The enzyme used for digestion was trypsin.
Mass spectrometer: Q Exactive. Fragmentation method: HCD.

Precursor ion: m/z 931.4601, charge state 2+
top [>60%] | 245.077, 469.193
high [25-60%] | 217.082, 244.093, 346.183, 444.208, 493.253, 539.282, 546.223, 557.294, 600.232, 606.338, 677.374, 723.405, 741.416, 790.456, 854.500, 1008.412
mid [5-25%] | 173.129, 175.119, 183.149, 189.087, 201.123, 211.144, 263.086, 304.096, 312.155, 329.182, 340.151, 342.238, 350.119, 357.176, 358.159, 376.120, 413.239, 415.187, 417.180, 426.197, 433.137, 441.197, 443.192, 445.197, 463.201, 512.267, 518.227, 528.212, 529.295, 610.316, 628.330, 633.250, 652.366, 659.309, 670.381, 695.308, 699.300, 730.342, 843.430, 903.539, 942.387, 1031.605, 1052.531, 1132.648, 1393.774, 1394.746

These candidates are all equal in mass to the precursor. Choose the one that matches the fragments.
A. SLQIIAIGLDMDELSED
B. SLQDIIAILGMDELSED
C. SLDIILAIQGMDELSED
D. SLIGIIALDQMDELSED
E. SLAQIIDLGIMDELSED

It is B, SLQDIIAILGMDELSED. The number of matched b and y ions is 5 for A, 11 for B, 4 for C, 4 for D and 7 for E.

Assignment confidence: almost certain
Fragment matches:
* 173.129 = a2+
* 201.123 = b2+
* 245.077 = y2-H2O+
* 263.086 = y2+
* 304.096 = internal GMD
* 312.155 = b3-NH3+
* 329.182 = b3+
* 340.151 = internal DEL-H2O
* 350.119 = y3+
* 357.176 = internal LQD
* 358.159 = internal DEL
* 413.239 = internal DIIA
* 417.180 = internal LGMD
* 426.197 = b4-H2O+
* 433.137 = internal GMDE
* 444.208 = b4+
* 445.197 = y4-H2O+
* 463.201 = y4+
* 529.295 = a5+
* 539.282 = b5-H2O+
* 557.294 = b5+
* 652.366 = b6-H2O+
* 670.381 = b6+
* 723.405 = b7-H2O+
* 741.416 = b7+
* 854.500 = b8+
* 1008.412 = y9+